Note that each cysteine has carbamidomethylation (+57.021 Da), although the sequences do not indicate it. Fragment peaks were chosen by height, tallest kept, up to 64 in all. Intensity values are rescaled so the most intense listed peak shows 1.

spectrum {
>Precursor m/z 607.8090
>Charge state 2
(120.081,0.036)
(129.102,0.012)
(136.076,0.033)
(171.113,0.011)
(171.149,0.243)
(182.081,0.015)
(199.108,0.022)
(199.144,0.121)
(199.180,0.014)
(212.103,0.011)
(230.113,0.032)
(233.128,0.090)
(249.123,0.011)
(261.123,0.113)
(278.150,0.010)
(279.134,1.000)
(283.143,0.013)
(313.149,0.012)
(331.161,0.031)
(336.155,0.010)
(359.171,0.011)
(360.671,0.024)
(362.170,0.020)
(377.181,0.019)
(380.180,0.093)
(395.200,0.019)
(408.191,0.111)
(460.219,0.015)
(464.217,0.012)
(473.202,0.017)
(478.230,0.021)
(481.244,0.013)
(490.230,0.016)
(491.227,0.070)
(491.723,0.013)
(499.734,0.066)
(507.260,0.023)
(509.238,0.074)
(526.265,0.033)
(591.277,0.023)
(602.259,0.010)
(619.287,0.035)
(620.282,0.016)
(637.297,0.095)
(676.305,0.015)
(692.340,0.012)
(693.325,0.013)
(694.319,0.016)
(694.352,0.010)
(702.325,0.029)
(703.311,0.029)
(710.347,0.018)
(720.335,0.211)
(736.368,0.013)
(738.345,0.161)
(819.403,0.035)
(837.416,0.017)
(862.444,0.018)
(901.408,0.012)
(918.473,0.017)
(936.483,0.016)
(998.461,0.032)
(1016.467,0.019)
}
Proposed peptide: VVPYFTQTPY (70%)
Ion assignments: 182.081: y_1 | 279.134: y_2 | 380.180: y_3 | 1016.467: y_8 | 199.144: b_2 | 936.483: b_8 | 261.123: y_2-H2O | 362.170: y_3-H2O | 490.230: y_4-H2O | 591.277: y_5-H2O | 738.345: y_6-H2O | 901.408: y_7-H2O | 998.461: y_8-H2O | 918.473: b_8-H2O | 171.149: a_2 | 171.113: int TP-CO | 199.108: int TP | 212.103: int TQ-H2O | 230.113: int TQ | 249.123: int FT | 313.149: int TQT-H2O | 331.161: int TQT | 359.171: int FTQ-H2O | 377.181: int FTQ | 408.191: int PYF | 478.230: int FTQT | 507.260: int VPYF | 509.238: int PYFT | 637.297: int PYFTQ | 120.081: immonium F | 136.076: immonium Y

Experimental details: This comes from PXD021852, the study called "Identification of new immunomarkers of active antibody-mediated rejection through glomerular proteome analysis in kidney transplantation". The biological source of the sample is Homo sapiens. Sample conditions: material: laser-microdissected glomeruli from FFPE kidney allograft biopsy. Protease used: trypsin. Instrument | Orbitrap Fusion Lumos.